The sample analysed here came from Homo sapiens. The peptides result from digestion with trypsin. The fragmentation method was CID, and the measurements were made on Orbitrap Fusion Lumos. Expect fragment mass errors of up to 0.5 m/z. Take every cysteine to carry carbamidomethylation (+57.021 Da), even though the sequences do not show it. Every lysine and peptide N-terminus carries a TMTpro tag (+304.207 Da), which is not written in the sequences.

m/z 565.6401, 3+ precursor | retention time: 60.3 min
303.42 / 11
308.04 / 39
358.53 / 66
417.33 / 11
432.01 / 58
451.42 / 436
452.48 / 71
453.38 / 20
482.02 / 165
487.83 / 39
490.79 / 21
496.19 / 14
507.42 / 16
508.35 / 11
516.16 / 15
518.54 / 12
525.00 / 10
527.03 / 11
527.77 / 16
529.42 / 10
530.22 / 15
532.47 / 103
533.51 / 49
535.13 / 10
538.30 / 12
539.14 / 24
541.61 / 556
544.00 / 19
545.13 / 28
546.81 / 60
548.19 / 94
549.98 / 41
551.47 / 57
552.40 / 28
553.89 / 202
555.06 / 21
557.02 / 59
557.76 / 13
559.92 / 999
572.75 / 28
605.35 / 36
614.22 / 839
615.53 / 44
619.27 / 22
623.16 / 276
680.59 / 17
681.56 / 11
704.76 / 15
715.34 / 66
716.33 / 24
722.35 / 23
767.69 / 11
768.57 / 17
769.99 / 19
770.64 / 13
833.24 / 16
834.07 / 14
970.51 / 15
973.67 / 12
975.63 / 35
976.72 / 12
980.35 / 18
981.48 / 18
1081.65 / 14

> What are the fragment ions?
451.42 y1
614.22 y2
715.34 y3
432.01 y4^2
490.79 b6^2
541.61 b7^2
623.16 b8^2
482.02 b6-18^2
532.47 b7-18^2
559.92 precursor-18^3
452.48 y1 iso1
716.33 y3 iso1

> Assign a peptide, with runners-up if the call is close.
CSPPSFTYK (confidence 99%)

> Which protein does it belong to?
Protein ITPRID2 (ITPRID2, P28290), residues 766 to 774.

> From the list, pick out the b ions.
b6, b7 and b8.

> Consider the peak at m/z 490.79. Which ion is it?
The ion observed at m/z 490.79 is b6^2. It represents the first 6 residues (CSPPSF), charge 2+.

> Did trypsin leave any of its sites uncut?
No missed sites.